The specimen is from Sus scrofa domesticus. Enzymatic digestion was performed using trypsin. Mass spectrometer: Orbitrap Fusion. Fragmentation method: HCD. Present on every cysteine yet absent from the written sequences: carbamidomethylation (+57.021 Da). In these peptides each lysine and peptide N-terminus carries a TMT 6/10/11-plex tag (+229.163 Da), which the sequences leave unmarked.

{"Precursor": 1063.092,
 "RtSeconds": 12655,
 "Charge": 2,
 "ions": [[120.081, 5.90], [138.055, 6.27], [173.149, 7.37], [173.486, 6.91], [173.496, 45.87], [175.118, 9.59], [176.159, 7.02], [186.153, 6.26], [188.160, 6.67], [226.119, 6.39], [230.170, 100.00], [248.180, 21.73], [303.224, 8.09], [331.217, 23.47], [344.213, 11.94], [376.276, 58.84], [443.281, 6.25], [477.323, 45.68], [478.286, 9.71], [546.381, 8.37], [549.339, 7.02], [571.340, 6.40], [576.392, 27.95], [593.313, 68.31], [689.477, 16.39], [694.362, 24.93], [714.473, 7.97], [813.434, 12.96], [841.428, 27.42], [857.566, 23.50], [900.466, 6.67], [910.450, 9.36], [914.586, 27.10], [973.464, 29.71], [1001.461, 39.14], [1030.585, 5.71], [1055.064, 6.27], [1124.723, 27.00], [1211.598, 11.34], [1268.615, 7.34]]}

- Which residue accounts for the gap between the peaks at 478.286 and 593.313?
  The match is aspartate (D): gap 115.027, residue mass 115.027.

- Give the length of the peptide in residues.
  15 residues in total.

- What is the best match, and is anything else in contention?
  * TFDTFCPLGPALVTK (confidence 0.99)

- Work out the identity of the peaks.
  intact tag (230.170), b3+ (593.313), y1+ (376.276), y2+ (477.323), b6+ (1001.461), a6+ (973.464), y3+ (576.392), b5+ (841.428), y7+ (914.586), y9+ (1124.723), b4+ (694.362), y6+ (857.566), b1+ (331.217), y4+ (689.477), a5+ (813.434), b8+ (1211.598), b2+ (478.286), a1+ (303.224), b9+ (1268.615), int(PLGPAL) (549.339), int(GPA) (226.119), immonium F (120.081)

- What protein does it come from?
  Fumarylacetoacetate hydrolase domain-containing protein 2 (FAHD2A, A0A8D0XGB3), residues 209 to 223 (not unique: other genes encoding it, 12).